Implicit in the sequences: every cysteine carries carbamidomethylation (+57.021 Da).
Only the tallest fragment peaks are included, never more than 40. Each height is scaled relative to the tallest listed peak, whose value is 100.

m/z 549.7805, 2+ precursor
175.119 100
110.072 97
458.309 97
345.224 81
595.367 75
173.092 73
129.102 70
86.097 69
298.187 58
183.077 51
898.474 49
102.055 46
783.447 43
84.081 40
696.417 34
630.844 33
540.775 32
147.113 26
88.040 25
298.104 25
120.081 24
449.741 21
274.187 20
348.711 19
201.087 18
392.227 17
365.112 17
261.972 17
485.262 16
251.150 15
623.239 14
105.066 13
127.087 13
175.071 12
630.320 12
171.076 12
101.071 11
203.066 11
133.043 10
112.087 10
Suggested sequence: EADSTHLAVR - 0.99
Mods: none; Explained intensity: 79%; Cleavages seen: 9 of 9; Protein's organism: Canis lupus; Measured neutral mass: 1097.546 Da; Stretches of unproven order: none
Assigned peaks: 175.119 (y1); 110.072 (immonium H); 458.309 (y4); 345.224 (y3); 595.367 (y5); 173.092 (a2); 86.097 (immonium L/I); 298.187 (y5^2+); 183.077 (b2-H2O); 898.474 (y8); 102.055 (a1); 783.447 (y7); 696.417 (y6); 540.775 (p-H2O^2+); 88.040 (immonium D); 298.104 (b3-H2O); 449.741 (y8^2+); 274.187 (y2); 348.711 (y6^2+); 201.087 (b2); 392.227 (y7^2+); 485.262 (y9^2+); 251.150 (internal-HL); 623.239 (b6-H2O); 175.071 (internal-DS-CO); 203.066 (internal-DS); 112.087 (immonium R-NH3)

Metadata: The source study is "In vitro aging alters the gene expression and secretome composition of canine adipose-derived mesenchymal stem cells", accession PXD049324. Organism of origin: Canis lupus familiaris. The peptides come from proteins digested with trypsin. The instrument in this experiment was Q Exactive Plus.